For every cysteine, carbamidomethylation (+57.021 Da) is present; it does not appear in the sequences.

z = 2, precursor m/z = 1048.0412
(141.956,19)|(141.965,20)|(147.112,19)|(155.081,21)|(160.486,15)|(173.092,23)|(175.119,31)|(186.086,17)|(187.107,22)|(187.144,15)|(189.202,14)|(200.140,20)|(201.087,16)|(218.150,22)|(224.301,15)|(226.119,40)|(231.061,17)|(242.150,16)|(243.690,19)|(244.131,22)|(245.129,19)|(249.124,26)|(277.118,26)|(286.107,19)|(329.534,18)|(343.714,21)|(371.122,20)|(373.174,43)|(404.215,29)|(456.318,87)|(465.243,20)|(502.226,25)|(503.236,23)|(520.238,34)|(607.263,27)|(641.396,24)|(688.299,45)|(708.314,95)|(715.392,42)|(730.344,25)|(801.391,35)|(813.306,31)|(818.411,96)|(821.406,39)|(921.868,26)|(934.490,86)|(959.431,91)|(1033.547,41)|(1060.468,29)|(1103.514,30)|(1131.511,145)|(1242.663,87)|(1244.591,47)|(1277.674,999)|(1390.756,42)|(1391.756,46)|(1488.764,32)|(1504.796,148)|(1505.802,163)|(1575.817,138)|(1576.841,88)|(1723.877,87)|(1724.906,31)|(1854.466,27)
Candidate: ATAEFANLPFVLLTSESER
ID confidence: almost certain, 99%
Alternatives: n/a
Formula: C94H147N23O31
Calculated mass: 2094.0633 Da
Mass error: +2.2 ppm
Explained intensity: 64%
Observed mass: 2094.068 Da
Stretches of unproven order: A1-T2, P9-F10, E16-E18
What each peak is: y1 +R at 175.119 | y5 at 607.263 | y6 +T at 708.314 | y7 +L at 821.406 | y8 +L at 934.490 | y9 +V at 1033.547 | y11 +PF at 1277.674 | y12 +L at 1390.756 | y13 +N at 1504.796 | b2 +AT at 173.092 | b3 +A at 244.131 | b4 +E at 373.174 | b5 +F at 520.238 | b8 +ANL at 818.411 | b15 at 1575.817 | b2-H2O at 155.081 | b3-H2O at 226.119 | b5-H2O at 502.226 | b7-NH3 at 688.299 | b8-NH3 at 801.391 | internal-AN at 186.086 | internal-AE at 201.087 | internal-PF at 245.129 | internal-EF-CO at 249.124 | internal-EF at 277.118 | y12 iso1 at 1391.756 | y13 iso1 at 1505.802

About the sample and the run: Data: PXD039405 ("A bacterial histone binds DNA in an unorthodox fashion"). Experimental condition: organism: Bdellovibrio bacteriovorus; material: cells; extract: whole cell extract; method: Q Exactive, HCD, 120 min gradient. The proteins had been digested by trypsin. Fragmentation: HCD.